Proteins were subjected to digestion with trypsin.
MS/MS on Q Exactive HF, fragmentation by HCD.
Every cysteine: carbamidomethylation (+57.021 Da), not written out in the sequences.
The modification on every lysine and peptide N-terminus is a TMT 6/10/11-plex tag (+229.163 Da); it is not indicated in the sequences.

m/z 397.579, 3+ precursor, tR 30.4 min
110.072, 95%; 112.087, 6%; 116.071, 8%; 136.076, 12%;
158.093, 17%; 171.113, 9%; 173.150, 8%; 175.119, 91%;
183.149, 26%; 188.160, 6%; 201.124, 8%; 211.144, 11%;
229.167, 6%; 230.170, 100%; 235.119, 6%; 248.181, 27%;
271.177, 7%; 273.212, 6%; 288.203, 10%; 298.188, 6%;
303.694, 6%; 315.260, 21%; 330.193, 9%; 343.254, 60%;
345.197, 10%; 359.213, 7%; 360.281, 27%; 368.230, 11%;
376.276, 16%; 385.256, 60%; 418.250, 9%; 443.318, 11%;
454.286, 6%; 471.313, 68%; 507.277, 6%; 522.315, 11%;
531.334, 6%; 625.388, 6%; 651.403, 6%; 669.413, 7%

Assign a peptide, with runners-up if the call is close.
#1 LQPTHPIR [almost certain, 99%]

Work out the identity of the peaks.
- Imm-H, 110.072
- Imm-R-17, 112.087
- y1-17, 158.093
- y1, 175.119
- internal PI-28, 183.149
- internal PI, 211.144
- whole tag, 230.170
- internal HP, 235.119
- y2-17, 271.177
- y2, 288.203
- a1, 315.260
- b1, 343.254
- y3-17, 368.230
- y3, 385.256
- a2, 443.318
- b2-17, 454.286
- b2, 471.313
- y4, 522.315
- b4-18, 651.403
- b4, 669.413